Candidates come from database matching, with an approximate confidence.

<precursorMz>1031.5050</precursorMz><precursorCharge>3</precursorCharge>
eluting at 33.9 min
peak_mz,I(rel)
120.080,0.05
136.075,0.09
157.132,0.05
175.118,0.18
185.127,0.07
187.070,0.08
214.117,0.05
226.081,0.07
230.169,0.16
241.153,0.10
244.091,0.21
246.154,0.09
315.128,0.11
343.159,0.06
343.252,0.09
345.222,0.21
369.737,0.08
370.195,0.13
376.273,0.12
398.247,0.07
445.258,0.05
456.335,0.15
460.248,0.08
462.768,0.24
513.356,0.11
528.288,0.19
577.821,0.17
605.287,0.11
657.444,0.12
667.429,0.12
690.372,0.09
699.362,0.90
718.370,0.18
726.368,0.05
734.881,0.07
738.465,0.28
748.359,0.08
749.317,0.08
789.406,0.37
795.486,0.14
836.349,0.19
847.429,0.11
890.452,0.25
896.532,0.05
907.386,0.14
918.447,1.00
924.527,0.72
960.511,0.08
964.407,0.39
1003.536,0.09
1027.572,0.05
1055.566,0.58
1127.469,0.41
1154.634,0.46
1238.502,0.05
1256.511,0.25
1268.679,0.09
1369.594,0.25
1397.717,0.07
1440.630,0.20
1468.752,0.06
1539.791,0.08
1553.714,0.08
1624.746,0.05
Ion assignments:
- 175.118: y1
- 246.154: y2
- 345.222: y3
- 460.248: y4
- 749.317: y6
- 836.349: y7
- 907.386: y8
- 964.407: y9
- 1127.469: y10
- 1256.511: y11
- 1369.594: y12
- 1440.630: y13
- 1553.714: y14
- 1624.746: y15
- 343.252: b1
- 456.335: b2
- 513.356: b3
- 667.429: b5
- 738.465: b6
- 795.486: b7
- 924.527: b8
- 1055.566: b9
- 1154.634: b10
- 1268.679: b11
- 1397.717: b12
- 1468.752: b13
- 1539.791: b14
- 1238.502: y11-H2O
- 896.532: a8
- 1027.572: a9
- 157.132: AL-CO internal
- 185.127: AL internal
- 187.070: GE internal
- 214.117: VN internal
- 226.081: NE-H2O internal
- 244.091: NE internal
- 315.128: NEA internal
- 343.159: VNE internal
- 136.075: imm(Y)
- 230.169: tag ion
Leading candidate: [+229.1629]-ILGPGAGEMVNEAALALEYGASC[+57.0215]EDVAR 99%
PTMs: a TMT 6/10/11-plex tag on the N-terminus and carbamidomethylation on C23; Theoretical neutral mass: 3091.5157 Da; Precursor mass error: -7.3 ppm; Cleavage: one end was not made by the enzyme; Residues whose order the peaks leave open: P4-G5, C23-E24

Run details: Protein digestion was performed with trypsin. Fragmentation method: HCD.